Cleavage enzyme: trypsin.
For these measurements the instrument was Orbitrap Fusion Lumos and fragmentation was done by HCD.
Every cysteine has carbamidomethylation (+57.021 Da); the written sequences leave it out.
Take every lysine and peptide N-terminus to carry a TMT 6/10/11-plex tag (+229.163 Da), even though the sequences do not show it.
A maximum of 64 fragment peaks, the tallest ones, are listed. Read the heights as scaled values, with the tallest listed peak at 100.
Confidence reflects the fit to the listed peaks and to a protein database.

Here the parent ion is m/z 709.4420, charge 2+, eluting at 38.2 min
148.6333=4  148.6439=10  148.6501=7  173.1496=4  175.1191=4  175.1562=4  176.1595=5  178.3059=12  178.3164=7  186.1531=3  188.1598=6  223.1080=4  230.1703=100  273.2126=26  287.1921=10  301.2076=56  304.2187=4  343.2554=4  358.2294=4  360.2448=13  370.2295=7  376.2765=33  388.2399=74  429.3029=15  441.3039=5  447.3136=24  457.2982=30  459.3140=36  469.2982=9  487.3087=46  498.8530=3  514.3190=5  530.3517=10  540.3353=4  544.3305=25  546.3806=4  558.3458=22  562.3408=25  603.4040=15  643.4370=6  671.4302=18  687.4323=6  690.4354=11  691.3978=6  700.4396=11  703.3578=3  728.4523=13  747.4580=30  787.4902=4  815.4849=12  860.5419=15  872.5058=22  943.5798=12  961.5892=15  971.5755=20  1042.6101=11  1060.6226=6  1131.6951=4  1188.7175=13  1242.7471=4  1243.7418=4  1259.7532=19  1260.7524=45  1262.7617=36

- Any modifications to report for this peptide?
  Nope.

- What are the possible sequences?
  GIGTVASGVAK (high, 98%)

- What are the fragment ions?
  376.2765 y1; 447.3136 y2; 546.3806 y3; 603.4040 y4; 690.4354 y5; 860.5419 y7; 961.5892 y8; 1131.6951 y10; 287.1921 b1; 457.2982 b3; 558.3458 b4; 728.4523 b6; 815.4849 b7; 872.5058 b8; 971.5755 b9; 1042.6101 b10; 943.5798 y8-H2O; 540.3353 b4-H2O; 429.3029 a3; 530.3517 a4; 787.4902 a7; 700.4396 p-H2O^2+; 230.1703 tag ion